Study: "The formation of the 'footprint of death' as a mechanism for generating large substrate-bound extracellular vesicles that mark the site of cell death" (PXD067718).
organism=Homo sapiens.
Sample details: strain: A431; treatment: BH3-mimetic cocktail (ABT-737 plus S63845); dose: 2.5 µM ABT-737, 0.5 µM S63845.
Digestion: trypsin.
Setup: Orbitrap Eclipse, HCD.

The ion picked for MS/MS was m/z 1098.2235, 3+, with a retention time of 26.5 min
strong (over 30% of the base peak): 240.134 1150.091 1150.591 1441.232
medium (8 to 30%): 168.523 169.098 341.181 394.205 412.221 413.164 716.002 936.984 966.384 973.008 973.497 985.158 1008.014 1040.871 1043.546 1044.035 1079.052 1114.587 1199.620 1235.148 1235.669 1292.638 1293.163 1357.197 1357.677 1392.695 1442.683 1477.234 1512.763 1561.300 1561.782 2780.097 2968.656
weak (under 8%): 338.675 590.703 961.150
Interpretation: TAPAAPAEDAVAAAAAAPSEPSEPSRPSPQPKPR
Probability: 0.90
Cleavages seen: 13 of 33; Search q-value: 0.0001; Source protein: Pleckstrin homology-like domain family A member 2 (PHLDA2, Q53GA4); Location: 117-150; Species: Homo sapiens; Stretches of unproven order: T1-A4, P18-R34
Peak labels: 169.098 [int. AP], 240.134 [int. APA], 341.181 [b4], 394.205 [b5-18], 412.221 [b5], 413.164 [int. PAED], 936.984 [y17^2+], 1008.014 [y19^2+], 1043.546 [y20^2+], 1079.052 [y21^2+], 1114.587 [y22^2+], 1150.091 [y23^2+], 1150.591 [y23^2+ isotope], 1199.620 [y24^2+], 1235.148 [y25^2+], 1292.638 [y26^2+], 1357.197 [y27^2+], 1392.695 [y28^2+], 1441.232 [y29^2+]